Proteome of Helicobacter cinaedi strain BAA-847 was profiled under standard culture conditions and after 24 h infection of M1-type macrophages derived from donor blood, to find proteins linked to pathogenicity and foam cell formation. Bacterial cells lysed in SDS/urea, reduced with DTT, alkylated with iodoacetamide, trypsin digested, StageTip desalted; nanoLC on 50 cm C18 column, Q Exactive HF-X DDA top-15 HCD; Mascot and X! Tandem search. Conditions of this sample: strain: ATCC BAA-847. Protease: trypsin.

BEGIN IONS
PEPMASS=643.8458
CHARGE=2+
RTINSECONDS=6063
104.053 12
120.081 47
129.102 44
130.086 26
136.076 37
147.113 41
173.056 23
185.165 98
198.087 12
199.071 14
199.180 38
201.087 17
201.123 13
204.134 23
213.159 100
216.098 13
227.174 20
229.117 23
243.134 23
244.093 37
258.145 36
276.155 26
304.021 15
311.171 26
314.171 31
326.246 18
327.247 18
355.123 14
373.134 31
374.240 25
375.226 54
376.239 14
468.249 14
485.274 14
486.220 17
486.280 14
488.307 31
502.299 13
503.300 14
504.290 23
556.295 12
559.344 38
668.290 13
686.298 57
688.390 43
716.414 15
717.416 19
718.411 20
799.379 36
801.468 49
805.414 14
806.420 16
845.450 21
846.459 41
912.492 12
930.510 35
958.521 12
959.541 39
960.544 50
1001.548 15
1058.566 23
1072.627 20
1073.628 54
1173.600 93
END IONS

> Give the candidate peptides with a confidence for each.
* IN[+0.9840]GAELEAIVEK, 0.99

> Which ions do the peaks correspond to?
y1-H2O: 129.10
y1-NH3: 130.09
y1: 147.11
a2: 201.12
b2: 229.12
int N[+0.9840]GA: 244.09
a3: 258.15
y2: 276.16
int AEL: 314.17
int N[+0.9840]GAE: 373.13
y3: 375.23
b5: 486.22
y4: 488.31
y5: 559.34
y6: 688.39
b8: 799.38
y7: 801.47
y8-H2O: 912.49
y8: 930.51
y9: 1001.55
y10: 1058.57
y11: 1173.60

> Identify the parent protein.
Arabinose 5-phosphate isomerase (kdsD, A0AAI8QHB8), residues 28 to 39.